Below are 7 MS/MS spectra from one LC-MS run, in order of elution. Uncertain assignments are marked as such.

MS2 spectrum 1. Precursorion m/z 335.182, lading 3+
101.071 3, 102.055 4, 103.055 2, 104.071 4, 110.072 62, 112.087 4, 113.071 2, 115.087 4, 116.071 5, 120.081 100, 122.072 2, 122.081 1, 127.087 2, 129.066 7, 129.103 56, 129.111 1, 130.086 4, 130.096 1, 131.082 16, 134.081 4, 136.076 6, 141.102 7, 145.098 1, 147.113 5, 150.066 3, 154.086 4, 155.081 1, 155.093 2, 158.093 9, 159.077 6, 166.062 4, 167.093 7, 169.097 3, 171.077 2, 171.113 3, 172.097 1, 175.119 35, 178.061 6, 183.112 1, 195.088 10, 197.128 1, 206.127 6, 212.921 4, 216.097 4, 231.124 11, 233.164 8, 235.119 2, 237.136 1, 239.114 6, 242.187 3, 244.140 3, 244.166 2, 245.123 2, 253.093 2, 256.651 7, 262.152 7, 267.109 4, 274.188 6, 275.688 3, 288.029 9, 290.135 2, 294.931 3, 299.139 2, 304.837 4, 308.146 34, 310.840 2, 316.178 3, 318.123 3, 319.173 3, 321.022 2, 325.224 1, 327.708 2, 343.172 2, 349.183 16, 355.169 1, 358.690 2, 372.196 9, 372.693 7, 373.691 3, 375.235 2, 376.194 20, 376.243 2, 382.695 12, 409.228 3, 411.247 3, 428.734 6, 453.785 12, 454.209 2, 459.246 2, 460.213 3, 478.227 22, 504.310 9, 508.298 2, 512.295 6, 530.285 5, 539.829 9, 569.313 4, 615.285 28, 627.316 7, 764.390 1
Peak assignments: 175.12 y1 +R | 262.15 y2 +S | 349.18 y3 +S | 478.23 y4 +E | 615.29 y5 +H | 308.15 y5++ | 372.20 y6++ +K | 428.73 y7++ +L | 158.09 y1-NH3 | 244.14 y2-H2O | 245.12 y2-NH3 | 460.21 y4-H2O | 299.14 y5-H2O++ | 319.17 b5-H2O++ | 233.16 a2 | 239.11 HE-CO internal | 242.19 LK internal | 267.11 HE internal | 102.06 imm. E | 110.07 imm. H | 112.09 imm. R-NH3 | 120.08 imm. F
Candidates:
1. FLKHESSR (0.99)
Matched intensity: 49%

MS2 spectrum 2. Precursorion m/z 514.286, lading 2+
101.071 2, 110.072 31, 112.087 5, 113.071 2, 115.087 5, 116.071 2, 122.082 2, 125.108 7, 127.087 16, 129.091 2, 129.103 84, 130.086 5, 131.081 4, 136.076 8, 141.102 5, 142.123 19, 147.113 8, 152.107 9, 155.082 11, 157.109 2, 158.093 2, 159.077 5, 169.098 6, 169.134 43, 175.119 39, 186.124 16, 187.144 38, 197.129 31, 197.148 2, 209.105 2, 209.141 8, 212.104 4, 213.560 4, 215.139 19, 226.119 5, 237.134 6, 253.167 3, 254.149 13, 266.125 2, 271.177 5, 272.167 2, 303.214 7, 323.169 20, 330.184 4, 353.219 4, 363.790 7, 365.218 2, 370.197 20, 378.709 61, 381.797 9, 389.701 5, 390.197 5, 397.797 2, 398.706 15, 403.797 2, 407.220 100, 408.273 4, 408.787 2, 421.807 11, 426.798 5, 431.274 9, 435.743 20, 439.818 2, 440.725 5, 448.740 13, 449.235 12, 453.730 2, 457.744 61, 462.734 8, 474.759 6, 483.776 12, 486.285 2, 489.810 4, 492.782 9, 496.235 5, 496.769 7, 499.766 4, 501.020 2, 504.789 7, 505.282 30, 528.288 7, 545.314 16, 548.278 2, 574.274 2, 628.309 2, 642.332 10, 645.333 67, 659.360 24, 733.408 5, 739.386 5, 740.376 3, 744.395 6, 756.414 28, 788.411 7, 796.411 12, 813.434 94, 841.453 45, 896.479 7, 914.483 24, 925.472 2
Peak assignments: 175.12 y1 +R | 303.21 y2 +K | 431.27 y3 +Q | 545.31 y4 +N | 659.36 y5 +N | 330.18 y5++ | 756.41 y6 +P | 378.71 y6++ | 813.43 y7 +G | 407.22 y7++ | 914.48 y8 +T | 457.74 y8++ | 215.14 b2 +LT | 157.11 y1-H2O | 158.09 y1-NH3 | 528.29 y4-NH3 | 642.33 y5-NH3 | 739.39 y6-NH3 | 370.20 y6-NH3++ | 796.41 y7-NH3 | 398.71 y7-NH3++ | 896.48 y8-H2O | 448.74 y8-H2O++ | 449.24 y8-NH3++ | 197.13 b2-H2O | 254.15 b3-H2O | 187.14 a2 | 505.28 precursor-H2O++ | 127.09 GP-CO internal | 131.08 TG-CO internal | 155.08 GP internal | 159.08 TG internal | 212.10 PN internal | 101.07 imm. Q | 112.09 imm. R-NH3
Candidates:
1. LTGPNNQKR (0.99)
Matched intensity: 55%

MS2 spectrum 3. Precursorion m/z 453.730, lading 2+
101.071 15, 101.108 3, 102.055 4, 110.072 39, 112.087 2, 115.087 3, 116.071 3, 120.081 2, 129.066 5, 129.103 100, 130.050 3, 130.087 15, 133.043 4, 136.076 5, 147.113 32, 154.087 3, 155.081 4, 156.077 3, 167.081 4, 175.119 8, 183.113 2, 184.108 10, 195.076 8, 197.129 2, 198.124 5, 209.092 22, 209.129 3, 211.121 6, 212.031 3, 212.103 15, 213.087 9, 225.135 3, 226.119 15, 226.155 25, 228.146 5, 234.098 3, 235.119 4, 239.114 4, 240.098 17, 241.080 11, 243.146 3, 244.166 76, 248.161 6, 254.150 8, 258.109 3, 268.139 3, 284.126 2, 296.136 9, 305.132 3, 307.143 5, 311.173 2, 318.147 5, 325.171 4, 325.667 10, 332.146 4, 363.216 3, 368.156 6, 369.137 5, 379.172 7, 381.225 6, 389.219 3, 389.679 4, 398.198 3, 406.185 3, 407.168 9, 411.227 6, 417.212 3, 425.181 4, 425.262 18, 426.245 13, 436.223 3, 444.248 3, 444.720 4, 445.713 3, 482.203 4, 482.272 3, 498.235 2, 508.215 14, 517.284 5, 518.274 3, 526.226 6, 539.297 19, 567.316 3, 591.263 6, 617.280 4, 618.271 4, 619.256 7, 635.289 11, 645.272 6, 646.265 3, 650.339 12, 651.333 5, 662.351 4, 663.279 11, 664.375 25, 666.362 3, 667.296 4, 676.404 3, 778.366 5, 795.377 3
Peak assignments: 147.11 y1 +K | 307.14 y2 +C[Carbamidomethyl] | 778.37 y6 | 389.68 y6++ | 389.22 b3 +KLM[Oxidation] | 129.10 y1-H2O | 130.09 y1-NH3 | 101.11 a1 | 444.72 precursor-H2O++ | 133.04 imm. C(cam)
Candidates:
1. KLM[Oxidation]PNC[Carbamidomethyl]K (0.55)

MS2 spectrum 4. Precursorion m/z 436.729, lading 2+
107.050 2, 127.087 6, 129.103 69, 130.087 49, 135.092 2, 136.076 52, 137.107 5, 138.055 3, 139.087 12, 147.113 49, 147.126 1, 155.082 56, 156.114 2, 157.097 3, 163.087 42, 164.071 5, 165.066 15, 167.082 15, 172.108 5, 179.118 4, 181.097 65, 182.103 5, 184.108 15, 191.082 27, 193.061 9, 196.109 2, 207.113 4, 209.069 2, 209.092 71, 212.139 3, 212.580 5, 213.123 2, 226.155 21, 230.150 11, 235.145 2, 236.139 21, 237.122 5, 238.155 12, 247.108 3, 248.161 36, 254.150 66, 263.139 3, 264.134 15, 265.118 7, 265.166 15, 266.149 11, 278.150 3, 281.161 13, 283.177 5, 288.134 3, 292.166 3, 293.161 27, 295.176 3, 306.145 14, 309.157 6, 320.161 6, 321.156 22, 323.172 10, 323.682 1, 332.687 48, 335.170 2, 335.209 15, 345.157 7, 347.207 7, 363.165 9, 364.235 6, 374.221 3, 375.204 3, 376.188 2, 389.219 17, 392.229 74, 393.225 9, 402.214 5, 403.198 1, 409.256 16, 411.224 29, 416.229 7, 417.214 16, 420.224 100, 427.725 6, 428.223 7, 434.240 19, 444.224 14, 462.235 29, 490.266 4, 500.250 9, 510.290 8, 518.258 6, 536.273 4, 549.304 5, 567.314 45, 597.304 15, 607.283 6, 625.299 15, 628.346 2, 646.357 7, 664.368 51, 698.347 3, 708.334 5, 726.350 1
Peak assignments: no assignments
Candidates: no peptide assigned

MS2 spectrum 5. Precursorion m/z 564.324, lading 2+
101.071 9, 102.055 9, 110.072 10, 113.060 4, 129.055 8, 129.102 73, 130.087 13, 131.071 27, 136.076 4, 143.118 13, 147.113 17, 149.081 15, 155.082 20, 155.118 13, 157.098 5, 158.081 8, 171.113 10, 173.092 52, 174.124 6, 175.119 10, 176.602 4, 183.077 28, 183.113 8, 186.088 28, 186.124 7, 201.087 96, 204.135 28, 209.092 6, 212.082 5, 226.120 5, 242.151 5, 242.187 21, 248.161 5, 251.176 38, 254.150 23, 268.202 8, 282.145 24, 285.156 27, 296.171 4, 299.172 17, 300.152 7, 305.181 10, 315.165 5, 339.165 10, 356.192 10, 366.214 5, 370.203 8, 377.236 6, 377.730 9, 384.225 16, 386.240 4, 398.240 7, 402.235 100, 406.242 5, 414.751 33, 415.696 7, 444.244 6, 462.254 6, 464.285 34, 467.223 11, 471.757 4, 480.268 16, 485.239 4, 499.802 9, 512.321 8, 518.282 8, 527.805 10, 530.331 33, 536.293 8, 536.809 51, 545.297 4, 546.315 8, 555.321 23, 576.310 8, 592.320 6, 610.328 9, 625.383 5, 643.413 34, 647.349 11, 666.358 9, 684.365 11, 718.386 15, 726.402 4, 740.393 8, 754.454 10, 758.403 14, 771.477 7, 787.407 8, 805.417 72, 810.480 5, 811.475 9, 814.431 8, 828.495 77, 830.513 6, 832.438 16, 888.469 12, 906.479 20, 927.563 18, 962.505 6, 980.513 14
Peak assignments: 147.11 y1 +K | 204.14 y2 +G | 305.18 y3 +T | 402.24 y4 +P | 530.33 y5 +K | 643.41 y6 +L | 771.48 y7 +Q | 386.24 y7++ | 828.50 y8 +G | 414.75 y8++ | 927.56 y9 +V | 464.29 y9++ | 499.80 y10++ +A | 201.09 b2 +EA | 300.15 b3 +V | 485.24 b5 +GQ | 129.10 y1-H2O | 130.09 y1-NH3 | 186.12 y2-H2O | 384.23 y4-H2O | 512.32 y5-H2O | 377.24 y7-H2O++ | 377.73 y7-NH3++ | 810.48 y8-H2O | 811.48 y8-NH3 | 406.24 y8-NH3++ | 183.08 b2-H2O | 282.15 b3-H2O | 339.17 b4-H2O | 467.22 b5-H2O | 102.06 a1 | 173.09 a2 | 555.32 precursor-H2O++ | 143.12 AV-CO internal | 157.10 VG internal | 171.11 AV internal | 186.09 GQ internal | 242.15 QL internal | 242.19 LK internal | 285.16 VGQ internal | 299.17 GQL internal | 356.19 AVGQ internal | 398.24 VGQL internal | 101.07 imm. Q
Candidates:
1. EAVGQLKPTGK (0.99)
Matched intensity: 60%

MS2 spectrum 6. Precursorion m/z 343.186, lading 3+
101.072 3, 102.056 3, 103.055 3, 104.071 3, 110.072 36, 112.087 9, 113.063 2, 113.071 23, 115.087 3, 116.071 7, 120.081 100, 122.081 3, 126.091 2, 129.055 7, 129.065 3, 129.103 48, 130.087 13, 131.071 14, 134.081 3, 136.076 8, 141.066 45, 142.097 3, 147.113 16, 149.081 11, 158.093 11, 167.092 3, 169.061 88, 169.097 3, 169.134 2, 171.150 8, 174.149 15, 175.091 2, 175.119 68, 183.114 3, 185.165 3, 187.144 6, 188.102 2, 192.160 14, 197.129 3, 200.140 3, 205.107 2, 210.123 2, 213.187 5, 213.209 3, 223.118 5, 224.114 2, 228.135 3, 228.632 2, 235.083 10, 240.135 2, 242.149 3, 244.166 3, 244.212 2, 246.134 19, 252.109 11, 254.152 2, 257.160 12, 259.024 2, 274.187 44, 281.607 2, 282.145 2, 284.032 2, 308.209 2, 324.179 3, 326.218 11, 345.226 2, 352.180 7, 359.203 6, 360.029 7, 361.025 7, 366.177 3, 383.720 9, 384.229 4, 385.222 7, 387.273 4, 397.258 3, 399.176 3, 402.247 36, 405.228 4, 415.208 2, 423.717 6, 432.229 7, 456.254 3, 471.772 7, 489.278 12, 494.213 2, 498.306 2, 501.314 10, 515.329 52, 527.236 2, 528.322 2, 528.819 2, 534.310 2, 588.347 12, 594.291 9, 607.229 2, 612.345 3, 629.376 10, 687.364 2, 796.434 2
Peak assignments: 175.12 y1 +R | 274.19 y2 +V | 387.27 y3 +I | 501.31 y4 +N | 629.38 y5 +Q | 383.72 y6++ +H | 399.18 b3 +FNH | 527.24 b4 +Q | 158.09 y1-NH3 | 257.16 y2-NH3 | 612.35 y5-NH3 | 432.23 y7-NH3++ | 494.21 NHQN internal | 101.07 imm. Q | 110.07 imm. H | 112.09 imm. R-NH3 | 120.08 imm. F
Candidates:
1. FNHQNIVR (0.99)
Matched intensity: 33%

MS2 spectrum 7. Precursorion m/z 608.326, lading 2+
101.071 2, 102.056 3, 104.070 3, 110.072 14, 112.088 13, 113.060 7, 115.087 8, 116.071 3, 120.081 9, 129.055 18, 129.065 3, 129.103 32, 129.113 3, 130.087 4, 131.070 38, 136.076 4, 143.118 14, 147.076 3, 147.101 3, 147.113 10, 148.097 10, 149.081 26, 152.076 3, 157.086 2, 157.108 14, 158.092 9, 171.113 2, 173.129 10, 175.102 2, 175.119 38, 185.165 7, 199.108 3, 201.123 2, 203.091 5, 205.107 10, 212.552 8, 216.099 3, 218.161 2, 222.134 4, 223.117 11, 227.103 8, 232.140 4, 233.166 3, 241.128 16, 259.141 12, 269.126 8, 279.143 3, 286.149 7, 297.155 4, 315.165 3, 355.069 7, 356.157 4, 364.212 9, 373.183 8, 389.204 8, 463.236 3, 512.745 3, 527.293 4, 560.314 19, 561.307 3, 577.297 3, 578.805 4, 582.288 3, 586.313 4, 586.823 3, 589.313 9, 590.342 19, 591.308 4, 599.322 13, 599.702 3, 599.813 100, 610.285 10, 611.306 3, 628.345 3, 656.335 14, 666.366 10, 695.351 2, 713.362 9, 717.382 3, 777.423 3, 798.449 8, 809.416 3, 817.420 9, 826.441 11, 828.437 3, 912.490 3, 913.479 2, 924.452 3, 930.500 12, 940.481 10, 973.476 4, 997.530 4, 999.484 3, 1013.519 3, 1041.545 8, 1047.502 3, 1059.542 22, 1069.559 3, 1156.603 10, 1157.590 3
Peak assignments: 175.12 y1 +R | 560.31 y5 | 817.42 y7 +QE | 930.50 y8 +I | 1059.54 y9 +E | 286.15 b2 +RE | 527.29 b4 +IQ | 656.34 b5 +E | 713.36 b6 +G | 826.44 b7 +L | 940.48 b8 +N | 157.11 y1-H2O | 158.09 y1-NH3 | 259.14 y2-NH3 | 373.18 y3-NH3 | 912.49 y8-H2O | 913.48 y8-NH3 | 269.13 b2-NH3 | 695.35 b6-H2O | 809.42 b7-NH3 | 129.11 a1 | 628.35 a5 | 798.45 a7 | 599.32 precursor-H2O++ | 599.81 precursor-NH3++ | 101.07 imm. Q | 102.06 imm. E | 112.09 imm. R-NH3
Candidates:
1. REIQEGLNTR (0.99)
Matched intensity: 43%

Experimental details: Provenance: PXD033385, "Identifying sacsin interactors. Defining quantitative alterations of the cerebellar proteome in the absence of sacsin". Species in the dataset: Homo sapiens and Mus musculus. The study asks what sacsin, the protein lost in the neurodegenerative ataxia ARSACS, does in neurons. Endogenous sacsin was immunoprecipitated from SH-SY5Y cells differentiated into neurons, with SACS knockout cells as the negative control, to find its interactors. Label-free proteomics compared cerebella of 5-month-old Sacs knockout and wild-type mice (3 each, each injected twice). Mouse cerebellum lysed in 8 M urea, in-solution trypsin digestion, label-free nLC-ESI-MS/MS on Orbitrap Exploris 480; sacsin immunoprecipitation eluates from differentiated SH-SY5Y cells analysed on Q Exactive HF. Conditions of this sample: strain: SH-SY5Y; material: SH-SY5Y cells differentiated into neurons; genotype: SACS knockout; treatment: anti-sacsin immunoprecipitation; extract: sacsin immunoprecipitation eluate; method: Q Exactive HF. The digesting enzyme was trypsin. Spectra were acquired by HCD fragmentation.